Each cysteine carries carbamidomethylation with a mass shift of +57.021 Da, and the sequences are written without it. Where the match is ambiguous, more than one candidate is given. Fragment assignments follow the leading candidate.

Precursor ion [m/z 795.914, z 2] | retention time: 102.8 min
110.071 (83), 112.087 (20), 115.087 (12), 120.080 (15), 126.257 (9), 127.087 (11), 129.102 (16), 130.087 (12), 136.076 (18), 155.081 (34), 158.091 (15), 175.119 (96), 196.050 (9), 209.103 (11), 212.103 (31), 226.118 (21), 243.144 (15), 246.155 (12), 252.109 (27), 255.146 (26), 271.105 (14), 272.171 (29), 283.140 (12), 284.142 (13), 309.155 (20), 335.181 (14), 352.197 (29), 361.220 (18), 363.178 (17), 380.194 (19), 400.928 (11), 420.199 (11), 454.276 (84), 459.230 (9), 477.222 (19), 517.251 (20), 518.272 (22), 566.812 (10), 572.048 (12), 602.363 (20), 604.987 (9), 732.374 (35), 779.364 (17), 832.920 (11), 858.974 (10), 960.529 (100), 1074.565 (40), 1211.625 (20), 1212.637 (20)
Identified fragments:
m/z 110.071: immonium H
m/z 112.087: immonium R-NH3
m/z 120.080: immonium F
m/z 127.087: a2+
m/z 155.081: b2+
m/z 158.091: y1-NH3+
m/z 175.119: y1+
m/z 209.103: int AH
m/z 212.103: int NP
m/z 226.118: int PGA
m/z 252.109: int HN
m/z 283.140: int GPGA
m/z 309.155: b4+
m/z 352.197: a5+
m/z 361.220: y3+
m/z 363.178: int PGAH
m/z 380.194: b5+
m/z 420.199: int AHNP
m/z 477.222: int PGAHN
m/z 517.251: b6+
m/z 602.363: y6+
m/z 960.529: y9+
m/z 1074.565: y10+
m/z 1211.625: y11+
m/z 1212.637: y11+ 13C
Ranking: {"PGPGAHNPNFGALSVR": "firm"}
PTMs: none | Formula: C70H107N23O20 | Calculated mass: 1589.8063 Da | Bonds covered: 8 of 15 | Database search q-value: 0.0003 | Protein: Uncharacterized protein (CHLRE_12g538050v5, A0A2K3D5A7) | Position in protein: 318-333 | Taxon: Chlamydomonas reinhardtii | Precursor neutral mass: 1589.813 Da | Peptide ends: one end was not made by the enzyme | Residues the ladder does not order: P1-G2, P3-G4, P8-F10, G11-L13, S14-V15

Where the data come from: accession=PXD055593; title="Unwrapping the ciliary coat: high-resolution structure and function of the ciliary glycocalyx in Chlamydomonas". The specimen is from Chlamydomonas reinhardtii. Conditions of this sample: strain: M32; genotype: wild type; material: isolated cilia. Protease: trypsin. These are HCD spectra acquired on Q Exactive HF.